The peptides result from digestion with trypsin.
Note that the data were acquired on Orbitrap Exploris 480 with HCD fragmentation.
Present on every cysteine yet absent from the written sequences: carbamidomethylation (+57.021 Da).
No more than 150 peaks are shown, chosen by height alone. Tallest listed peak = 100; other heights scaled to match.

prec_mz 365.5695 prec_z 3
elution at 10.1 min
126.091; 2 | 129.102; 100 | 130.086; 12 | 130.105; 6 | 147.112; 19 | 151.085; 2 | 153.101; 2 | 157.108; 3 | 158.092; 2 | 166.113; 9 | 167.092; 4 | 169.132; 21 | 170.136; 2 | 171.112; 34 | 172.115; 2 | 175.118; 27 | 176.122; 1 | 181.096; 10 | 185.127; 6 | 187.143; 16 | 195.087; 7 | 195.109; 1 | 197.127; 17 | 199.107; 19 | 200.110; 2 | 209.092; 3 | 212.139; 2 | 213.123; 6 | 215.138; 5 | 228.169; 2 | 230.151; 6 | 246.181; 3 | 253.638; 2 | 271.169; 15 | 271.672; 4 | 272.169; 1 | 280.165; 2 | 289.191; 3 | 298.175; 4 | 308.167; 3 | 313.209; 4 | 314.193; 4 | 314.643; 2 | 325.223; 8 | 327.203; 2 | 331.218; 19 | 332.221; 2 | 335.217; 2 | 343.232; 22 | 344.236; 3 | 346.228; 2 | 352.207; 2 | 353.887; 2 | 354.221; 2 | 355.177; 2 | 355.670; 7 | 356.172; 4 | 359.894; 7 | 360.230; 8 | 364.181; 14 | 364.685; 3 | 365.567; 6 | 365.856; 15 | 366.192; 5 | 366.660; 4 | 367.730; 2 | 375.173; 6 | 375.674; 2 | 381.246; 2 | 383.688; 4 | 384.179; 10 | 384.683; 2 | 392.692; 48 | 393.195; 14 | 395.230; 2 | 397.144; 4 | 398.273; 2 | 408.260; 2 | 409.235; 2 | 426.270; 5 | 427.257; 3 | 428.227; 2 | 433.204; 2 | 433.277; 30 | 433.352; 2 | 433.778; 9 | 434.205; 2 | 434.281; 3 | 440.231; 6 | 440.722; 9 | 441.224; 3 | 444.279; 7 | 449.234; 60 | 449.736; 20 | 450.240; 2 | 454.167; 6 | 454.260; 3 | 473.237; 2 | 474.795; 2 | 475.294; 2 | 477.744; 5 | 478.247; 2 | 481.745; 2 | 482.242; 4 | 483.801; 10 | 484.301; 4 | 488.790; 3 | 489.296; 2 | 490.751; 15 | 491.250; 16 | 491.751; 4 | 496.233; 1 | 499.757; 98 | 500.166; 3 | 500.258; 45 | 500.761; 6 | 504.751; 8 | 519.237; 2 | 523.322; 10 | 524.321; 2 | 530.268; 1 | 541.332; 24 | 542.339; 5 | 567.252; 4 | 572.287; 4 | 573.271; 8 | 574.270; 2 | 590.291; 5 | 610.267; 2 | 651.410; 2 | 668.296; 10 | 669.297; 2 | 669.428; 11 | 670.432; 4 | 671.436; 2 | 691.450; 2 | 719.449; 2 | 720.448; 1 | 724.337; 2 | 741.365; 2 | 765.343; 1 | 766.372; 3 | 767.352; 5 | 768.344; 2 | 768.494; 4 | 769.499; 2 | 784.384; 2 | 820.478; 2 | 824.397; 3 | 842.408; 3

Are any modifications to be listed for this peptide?
The answer is no.

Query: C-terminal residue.
K, lysine.

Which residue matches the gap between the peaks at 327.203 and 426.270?
Observed 99.067, residue mass 99.068, matched to valine (V).

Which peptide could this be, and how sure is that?
KTPVKPTPVK (confidence 0.99)

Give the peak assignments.
y1-H2O = 129.102; y1-NH3 = 130.086; y1-H2O iso1 = 130.105; y1 = 147.112; b2-H2O = 212.139; b2-NH3 = 213.123; y2-H2O = 228.169; b2 = 230.151; y2 = 246.181; y5++ = 271.169; y5++ iso1 = 271.672; internal TPV-H2O = 280.165; internal TPV = 298.175; y3-H2O = 325.223; b3 = 327.203; y6++ = 335.217; y3 = 343.232; y3 iso1 = 344.236; precursor-NH3+++ = 359.894; precursor-NH3+++ iso1 = 360.230; precursor+++ = 365.567; b7-H2O++ = 367.730; internal PTPV = 395.230; a4 = 398.273; b4-H2O = 408.260; b4 = 426.270; y4-NH3 = 427.257; y8++ = 433.277; y8++ iso1 = 433.778; y8++ iso2 = 434.281; y4 = 444.279; b9++ = 474.795; b9++ iso1 = 475.294; y9++ = 483.801; y9++ iso1 = 484.301; y5-H2O = 523.322; y5-H2O iso1 = 524.321; y5 = 541.332; y5 iso1 = 542.339; b6 = 651.410; y6 = 669.428; y6 iso1 = 670.432; y6 iso2 = 671.436; y7 = 768.494; y7 iso1 = 769.499

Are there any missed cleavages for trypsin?
The count is 1, after K1.

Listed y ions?
y1, y2, y3, y4, y5, y6, y7, y8 and y9.

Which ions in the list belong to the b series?
b2, b3, b4, b6 and b9.

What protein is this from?
Nucleolar protein dao-5 (dao-5, Q9XVS4), residues 661 to 670.